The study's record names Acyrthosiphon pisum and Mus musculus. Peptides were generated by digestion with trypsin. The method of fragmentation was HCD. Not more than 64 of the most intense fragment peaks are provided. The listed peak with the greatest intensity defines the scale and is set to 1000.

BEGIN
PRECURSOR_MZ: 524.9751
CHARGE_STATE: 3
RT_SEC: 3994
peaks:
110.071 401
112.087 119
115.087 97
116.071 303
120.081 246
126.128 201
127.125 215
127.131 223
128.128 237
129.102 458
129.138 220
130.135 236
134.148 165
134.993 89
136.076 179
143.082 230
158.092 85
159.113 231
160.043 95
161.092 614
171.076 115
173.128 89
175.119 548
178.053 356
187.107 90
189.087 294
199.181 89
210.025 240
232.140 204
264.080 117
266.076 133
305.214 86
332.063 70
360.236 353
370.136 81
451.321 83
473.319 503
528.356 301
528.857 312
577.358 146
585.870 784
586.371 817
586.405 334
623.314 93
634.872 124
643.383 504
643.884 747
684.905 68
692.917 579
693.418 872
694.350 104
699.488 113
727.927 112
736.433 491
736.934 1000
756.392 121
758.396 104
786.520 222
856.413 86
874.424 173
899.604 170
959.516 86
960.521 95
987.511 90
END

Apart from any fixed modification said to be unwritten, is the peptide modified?
No, nothing to report.

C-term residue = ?
R, that is, arginine.

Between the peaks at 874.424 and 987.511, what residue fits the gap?
Delta = 113.087; match: leucine or isoleucine (L/I) (residue mass 113.084).

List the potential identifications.
TSVDDRLSILLKGR (0.99)

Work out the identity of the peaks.
112.087 [R-NH3 immonium], 158.092 [y1-NH3], 159.113 [SV-CO internal], 161.092 [a2], 171.076 [b2-H2O], 175.119 [y1], 187.107 [SV internal], 189.087 [b2], 232.140 [y2], 360.236 [y3], 473.319 [y4], 528.356 [y9²⁺], 528.857 [y9²⁺ iso1], 577.358 [y10-NH3²⁺], 585.870 [y10²⁺], 586.371 [y10²⁺ iso1], 586.405 [y5], 634.872 [y11-NH3²⁺], 643.383 [y11²⁺], 643.884 [y11²⁺ iso1], 692.917 [y12²⁺], 693.418 [y12²⁺ iso1], 699.488 [y6], 727.927 [y13-NH3²⁺], 736.433 [y13²⁺], 786.520 [y7], 856.413 [b8-H2O], 874.424 [b8], 899.604 [y8], 959.516 [a9], 960.521 [a9 iso1], 987.511 [b9]

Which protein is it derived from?
Popeye domain-containing protein 1 (Popdc1, Q9ES83, Mus musculus), residues 167 to 180.